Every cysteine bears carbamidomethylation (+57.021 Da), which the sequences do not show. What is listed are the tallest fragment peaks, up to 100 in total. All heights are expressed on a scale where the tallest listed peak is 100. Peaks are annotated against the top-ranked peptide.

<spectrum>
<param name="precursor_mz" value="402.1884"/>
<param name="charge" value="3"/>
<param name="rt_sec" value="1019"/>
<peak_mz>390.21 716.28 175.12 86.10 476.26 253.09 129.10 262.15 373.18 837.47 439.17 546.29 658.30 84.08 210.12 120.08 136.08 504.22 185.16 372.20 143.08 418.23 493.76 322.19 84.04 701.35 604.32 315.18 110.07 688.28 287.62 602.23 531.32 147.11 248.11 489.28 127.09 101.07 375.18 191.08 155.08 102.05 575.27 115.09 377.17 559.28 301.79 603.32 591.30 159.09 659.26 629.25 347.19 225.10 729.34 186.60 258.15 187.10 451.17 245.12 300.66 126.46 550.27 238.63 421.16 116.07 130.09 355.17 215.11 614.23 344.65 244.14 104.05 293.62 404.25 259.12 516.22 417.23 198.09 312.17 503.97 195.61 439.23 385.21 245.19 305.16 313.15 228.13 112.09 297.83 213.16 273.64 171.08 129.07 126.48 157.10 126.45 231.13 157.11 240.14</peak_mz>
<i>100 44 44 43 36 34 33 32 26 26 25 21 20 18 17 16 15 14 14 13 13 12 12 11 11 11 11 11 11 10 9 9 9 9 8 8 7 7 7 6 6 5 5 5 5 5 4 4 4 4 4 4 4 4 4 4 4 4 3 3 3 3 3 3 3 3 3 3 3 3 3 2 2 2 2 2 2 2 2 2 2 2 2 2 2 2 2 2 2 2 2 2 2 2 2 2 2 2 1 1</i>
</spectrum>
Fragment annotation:
175.12: y1
262.15: y2
390.21: y3
195.61: y3(2+)
489.28: y4
546.29: y5
603.32: y6
253.09: b2
439.17: b3
602.23: b4
659.26: b5
716.28: b6
157.11: y1-18
244.14: y2-18
245.12: y2-17
372.20: y3-18
373.18: y3-17
186.60: y3-18(2+)
187.10: y3-17(2+)
375.18: y7-17(2+)
421.16: b3-18
225.10: a2
688.28: a6
129.10: GV-28 internal
157.10: GV internal
228.13: VQ internal
84.04: Imm-Q-17
101.07: Imm-Q
110.07: Imm-H
112.09: Imm-R-17
136.08: Imm-Y
159.09: Imm-W
Putative peptide: DHWYGGVQSR
Reliability: secure
PTMs: none
Elemental formula: C53H73N17O16
Theoretical neutral mass: 1203.5421 Da
Explained intensity: 52%
Backbone bonds with an ion: 8 of 9
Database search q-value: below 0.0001
Source protein: Peptidase A1 domain-containing protein (SMACR_07843, A0A8S8ZLD4)
Species: Sordaria macrospora
Residues the ladder does not order: D1-H2
Likely also present: SMREPGAGPFR/3 at m/z 402.20, with y2 322.19, y4 476.26, b4 504.22, y6 604.32, b6 658.30, b7 729.34

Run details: The sample material stems from Sordaria macrospora. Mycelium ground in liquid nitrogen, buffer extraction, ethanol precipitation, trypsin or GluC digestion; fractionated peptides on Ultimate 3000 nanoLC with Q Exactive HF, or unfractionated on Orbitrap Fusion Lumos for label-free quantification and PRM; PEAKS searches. Sample conditions: strain: R19027 (wild type); genotype: wild type; genome: PRJNA391581; material: mycelium; time: 7 days; medium: BMM liquid medium; method: trypsin digestion, pH 8. Digestion enzyme: trypsin.